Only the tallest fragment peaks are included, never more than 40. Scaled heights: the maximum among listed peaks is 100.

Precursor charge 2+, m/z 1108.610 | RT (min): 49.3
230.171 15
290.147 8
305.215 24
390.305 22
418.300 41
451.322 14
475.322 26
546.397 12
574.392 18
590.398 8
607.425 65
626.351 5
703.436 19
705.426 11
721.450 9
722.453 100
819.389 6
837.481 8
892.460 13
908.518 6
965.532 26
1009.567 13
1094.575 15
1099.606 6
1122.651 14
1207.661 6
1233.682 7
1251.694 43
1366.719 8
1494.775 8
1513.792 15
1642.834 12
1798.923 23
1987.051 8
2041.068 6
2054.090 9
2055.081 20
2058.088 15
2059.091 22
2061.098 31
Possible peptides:
* [+304.2071]-LGVEFDEITADDRK[+304.2071] (prob. 99%)
Chemical formula: C85[13C]14H160N20[15N]4O32
Cleavages seen: 13 of 13
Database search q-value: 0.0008
Taxon: Mus musculus
Precursor neutral mass: 2215.205 Da
Residues whose order the peaks leave open: none
Labelled peaks: 305.215 tag ion; 390.305 a1; 418.300 b1; 451.322 y1; 475.322 b2; 546.397 a3; 574.392 b3; 590.398 y2-NH3; 607.425 y2; 626.351 y8²⁺; 703.436 b4; 705.426 y3-NH3; 722.453 y3; 837.481 y4; 908.518 y5; 965.532 b6; 1009.567 y6; 1094.575 b7; 1099.606 precursor-H2O²⁺; 1122.651 y7; 1207.661 b8; 1233.682 y8-H2O; 1251.694 y8; 1366.719 y9; 1494.775 b11; 1513.792 y10; 1642.834 y11; 1798.923 y13

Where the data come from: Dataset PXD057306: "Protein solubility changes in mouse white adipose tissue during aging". The sample material stems from Mus musculus. Conditions of this sample: run type: fraction series; material: white adipose tissue; fraction: basic pH reverse phase fraction 26. The digest was prepared with trypsin. MS/MS on Q Exactive HF, fragmentation by HCD.